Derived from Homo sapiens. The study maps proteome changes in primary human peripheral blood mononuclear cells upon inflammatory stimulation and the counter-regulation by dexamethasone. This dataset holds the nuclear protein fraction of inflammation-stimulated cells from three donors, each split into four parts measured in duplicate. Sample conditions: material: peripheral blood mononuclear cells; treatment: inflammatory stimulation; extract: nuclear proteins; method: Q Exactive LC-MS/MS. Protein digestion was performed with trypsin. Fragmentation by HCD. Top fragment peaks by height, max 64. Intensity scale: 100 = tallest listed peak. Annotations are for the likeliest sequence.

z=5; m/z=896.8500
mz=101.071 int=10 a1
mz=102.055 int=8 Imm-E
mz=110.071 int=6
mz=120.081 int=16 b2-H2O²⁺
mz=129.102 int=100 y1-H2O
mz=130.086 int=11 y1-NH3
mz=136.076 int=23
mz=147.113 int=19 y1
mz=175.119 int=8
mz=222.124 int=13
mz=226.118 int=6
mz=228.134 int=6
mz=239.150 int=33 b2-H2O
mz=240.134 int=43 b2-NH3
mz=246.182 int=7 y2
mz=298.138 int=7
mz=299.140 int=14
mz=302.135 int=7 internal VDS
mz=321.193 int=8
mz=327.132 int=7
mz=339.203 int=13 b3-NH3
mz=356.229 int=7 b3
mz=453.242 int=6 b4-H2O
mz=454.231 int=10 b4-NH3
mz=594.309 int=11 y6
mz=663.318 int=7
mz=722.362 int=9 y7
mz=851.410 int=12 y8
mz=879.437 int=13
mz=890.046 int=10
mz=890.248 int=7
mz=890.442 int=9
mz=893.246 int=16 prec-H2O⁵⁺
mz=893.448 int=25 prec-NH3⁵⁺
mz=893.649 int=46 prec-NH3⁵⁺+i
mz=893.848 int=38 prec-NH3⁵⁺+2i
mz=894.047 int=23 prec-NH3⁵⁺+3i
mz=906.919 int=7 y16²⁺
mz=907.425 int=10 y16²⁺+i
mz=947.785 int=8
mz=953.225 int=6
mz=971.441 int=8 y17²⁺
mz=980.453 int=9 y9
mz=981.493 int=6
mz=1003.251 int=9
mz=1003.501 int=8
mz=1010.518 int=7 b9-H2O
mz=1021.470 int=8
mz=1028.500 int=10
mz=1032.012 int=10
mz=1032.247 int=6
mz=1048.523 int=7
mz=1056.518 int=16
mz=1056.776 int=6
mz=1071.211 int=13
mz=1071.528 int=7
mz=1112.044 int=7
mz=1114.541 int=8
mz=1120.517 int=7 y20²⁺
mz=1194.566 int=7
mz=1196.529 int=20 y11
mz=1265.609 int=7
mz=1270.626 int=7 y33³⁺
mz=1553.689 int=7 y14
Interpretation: QKVDSLLEN[Deamidated]LEKIEKEQSKQAVEMKNDKSEEEQSSSSVK
Match confidence: about even, 45%
Close rivals: QKVDSLLENLEKIEKEQ[Deamidated]SKQAVEMKNDKSEEEQSSSSVK [less likely, 25%]; QKVDSLLENLEKIEKEQSKQAVEMKNDKSEEEQSSSSVK as its M+1 isotope [less likely, 15%]; QKVDSLLENLEKIEKEQSKQ[Deamidated]AVEMKNDKSEEEQSSSSVK [less likely, 5%]
Taxon: Homo sapiens | Neutral mass: 4479.214 Da